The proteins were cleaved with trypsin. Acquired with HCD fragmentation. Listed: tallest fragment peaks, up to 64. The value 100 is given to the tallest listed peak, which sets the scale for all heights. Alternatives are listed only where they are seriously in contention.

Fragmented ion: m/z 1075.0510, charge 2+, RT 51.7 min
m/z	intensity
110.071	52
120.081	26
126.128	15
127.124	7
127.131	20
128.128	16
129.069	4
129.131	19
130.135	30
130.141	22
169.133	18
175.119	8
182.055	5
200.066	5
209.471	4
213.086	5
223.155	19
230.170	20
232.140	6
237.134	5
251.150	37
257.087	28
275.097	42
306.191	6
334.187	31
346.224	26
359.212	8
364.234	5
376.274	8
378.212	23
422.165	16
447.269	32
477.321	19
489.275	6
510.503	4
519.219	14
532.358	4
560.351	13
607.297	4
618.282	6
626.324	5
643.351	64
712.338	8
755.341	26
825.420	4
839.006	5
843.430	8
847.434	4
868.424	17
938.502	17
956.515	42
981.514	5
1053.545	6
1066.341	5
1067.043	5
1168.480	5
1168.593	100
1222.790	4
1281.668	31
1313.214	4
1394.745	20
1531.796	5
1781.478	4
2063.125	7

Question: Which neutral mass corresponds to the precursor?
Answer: Evaluating 2 × (m/z − 1.00728) gives 2148.087 Da.

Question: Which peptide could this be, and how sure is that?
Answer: [Carbamyl]-SSGFPVHLLPDIAEPGSVAGR
Conf.: 0.99
Competing matches: none

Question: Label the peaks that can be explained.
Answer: [(175.119, "y1"), (232.140, "y2"), (489.275, "y5"), (643.351, "y7"), (843.430, "y9"), (956.515, "y10"), (1168.593, "y12"), (1281.668, "y13"), (1394.745, "y14"), (1531.796, "y15"), (275.097, "b3"), (422.165, "b4"), (519.219, "b5"), (618.282, "b6"), (755.341, "b7"), (868.424, "b8"), (981.514, "b9"), (626.324, "y7-17"), (825.420, "y9-18"), (938.502, "y10-18"), (1053.545, "y11-18"), (200.066, "b2-18"), (257.087, "b3-18"), (213.086, "PD internal"), (223.155, "HL-28 internal"), (237.134, "VH internal"), (251.150, "HL internal"), (334.187, "PVH internal"), (364.234, "HLL internal"), (447.269, "PVHL internal"), (560.351, "PVHLL internal"), (110.071, "immonium H"), (120.081, "immonium F")]

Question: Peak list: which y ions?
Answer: y1, y2, y5, y7, y9, y10, y12, y13, y14 and y15.

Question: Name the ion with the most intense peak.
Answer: m/z 1168.593 is assigned as y12, that is, the last 12 residues (PDIAEPGSVAGR), charge 1+.

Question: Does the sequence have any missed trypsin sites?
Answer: There are none.